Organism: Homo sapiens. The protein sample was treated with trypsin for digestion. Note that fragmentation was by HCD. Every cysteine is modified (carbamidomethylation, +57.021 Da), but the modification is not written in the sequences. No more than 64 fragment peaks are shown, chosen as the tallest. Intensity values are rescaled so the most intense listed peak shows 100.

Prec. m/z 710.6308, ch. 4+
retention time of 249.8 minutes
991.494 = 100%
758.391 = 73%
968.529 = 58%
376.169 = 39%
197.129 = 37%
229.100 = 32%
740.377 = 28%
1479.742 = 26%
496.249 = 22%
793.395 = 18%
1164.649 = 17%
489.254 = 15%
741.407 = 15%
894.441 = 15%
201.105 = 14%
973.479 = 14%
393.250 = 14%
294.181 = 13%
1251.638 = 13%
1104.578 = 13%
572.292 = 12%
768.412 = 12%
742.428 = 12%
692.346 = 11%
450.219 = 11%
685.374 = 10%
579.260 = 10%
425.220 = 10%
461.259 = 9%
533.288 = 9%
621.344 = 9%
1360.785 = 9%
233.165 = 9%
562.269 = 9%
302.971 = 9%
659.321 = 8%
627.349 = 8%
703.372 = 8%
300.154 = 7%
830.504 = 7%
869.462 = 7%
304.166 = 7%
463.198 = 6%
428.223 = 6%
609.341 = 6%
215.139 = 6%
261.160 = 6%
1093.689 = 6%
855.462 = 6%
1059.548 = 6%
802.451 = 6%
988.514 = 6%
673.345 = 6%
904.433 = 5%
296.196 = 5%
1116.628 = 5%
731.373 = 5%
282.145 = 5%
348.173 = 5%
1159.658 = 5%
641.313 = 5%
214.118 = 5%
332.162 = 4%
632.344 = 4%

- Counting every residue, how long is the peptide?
  The peptide is 26 residues long.

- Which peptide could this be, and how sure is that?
  VPVPFSMPIPVPVPMFLPTTLESTDK [confident, 99%]

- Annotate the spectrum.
  y4 = 450.22, y5 = 579.26, y6 = 692.35, y7 = 793.40, y8 = 894.44, y9 = 991.49, y9(2+) = 496.25, y10 = 1104.58, y11 = 1251.64, y13 = 1479.74, y13(2+) = 740.38, b2 = 197.13, b3 = 296.20, b4 = 393.25, b6 = 627.35, b7 = 758.39, b9 = 968.53, b11 = 1164.65, y9-18 = 973.48, y13-18(2+) = 731.37, b6-18 = 609.34, int. MP-28 = 201.11, int. TL = 215.14, int. MP = 229.10, int. FL-28 = 233.17, int. FL = 261.16, int. PTT-18 = 282.15, int. PVP = 294.18, int. PTT = 300.15, int. PFS = 332.16, int. PMF = 376.17, int. PVPM = 425.22, int. PFSM = 463.20, int. PMFL = 489.25, int. PVPMF = 572.29, int. PVPVPM = 621.34, int. PVPFSM = 659.32, int. PVPMFL = 685.37

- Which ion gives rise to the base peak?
  The peak at m/z 991.494 is y9: the last 9 residues (PTTLESTDK), charge 1+.

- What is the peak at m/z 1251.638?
  The signal at m/z 1251.638 is annotated y11: the last 11 residues (FLPTTLESTDK), charge 1+.